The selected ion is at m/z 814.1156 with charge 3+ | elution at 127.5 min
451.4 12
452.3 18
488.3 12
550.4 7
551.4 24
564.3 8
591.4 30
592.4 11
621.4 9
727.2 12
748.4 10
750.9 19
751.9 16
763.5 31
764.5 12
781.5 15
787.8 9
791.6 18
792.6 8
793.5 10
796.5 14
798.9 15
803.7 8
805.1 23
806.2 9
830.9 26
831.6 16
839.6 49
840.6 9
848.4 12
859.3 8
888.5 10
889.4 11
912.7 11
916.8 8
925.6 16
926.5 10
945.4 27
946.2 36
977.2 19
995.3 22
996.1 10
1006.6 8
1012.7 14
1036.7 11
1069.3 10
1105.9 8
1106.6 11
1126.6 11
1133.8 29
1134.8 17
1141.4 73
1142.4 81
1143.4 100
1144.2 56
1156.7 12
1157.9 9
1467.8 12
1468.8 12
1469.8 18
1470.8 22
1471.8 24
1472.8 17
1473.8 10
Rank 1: (+304.21)-FVPDQK(+304.21)EELEEAIER - near certain, 99%
Calculated monoisotopic mass: 2439.3143 Da
Bond coverage: 11 of 14
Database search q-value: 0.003
Source protein: Band 4.1-like protein 4A (EPB41L4A, Q9HCS5)
Location: 165-179
Neutral mass: 2439.325 Da
Fragment annotation:
451.4 12 none
452.3 18 b1
488.3 12 y4
550.4 7 y9-H2O^2
551.4 24 b2
564.3 8 none
591.4 30 none
592.4 11 none
621.4 9 none
727.2 12 b7^2
748.4 10 none
750.9 19 none
751.9 16 none
763.5 31 b4
764.5 12 b4 13C
781.5 15 none
787.8 9 none
791.6 18 b8^2
792.6 8 none
793.5 10 none
796.5 14 none
798.9 15 none
803.7 8 none
805.1 23 none
806.2 9 none
830.9 26 none
831.6 16 none
839.6 49 y11^2
840.6 9 none
848.4 12 b9^2
859.3 8 y7
888.5 10 none
889.4 11 none
912.7 11 b10^2
916.8 8 none
925.6 16 none
926.5 10 none
945.4 27 y13^2
946.2 36 none
977.2 19 b11^2
995.3 22 y14^2
996.1 10 none
1006.6 8 none
1012.7 14 b12^2
1036.7 11 none
1069.3 10 b13^2
1105.9 8 none
1106.6 11 none
1126.6 11 none
1133.8 29 b14^2
1134.8 17 none
1141.4 73 none
1142.4 81 none
1143.4 100 none
1144.2 56 none
1156.7 12 none
1157.9 9 none
1467.8 12 none
1468.8 12 none
1469.8 18 none
1470.8 22 none
1471.8 24 none
1472.8 17 none
1473.8 10 none

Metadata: The sample analysed here came from Homo sapiens. Recorded for this sample: strain: HEK293A; material: cells; extract: streptavidin pulldown of biotinylated proteins; multiplexed conditions: Galphaq(Q209L)-TurboID, Galphaq(wild type)-TurboID, TurboID-CaaX control. Peptides were produced with trypsin as the protease. Recorded with CID fragmentation (instrument: Orbitrap Fusion). The fragment scans are low resolution (about ±0.5 m/z).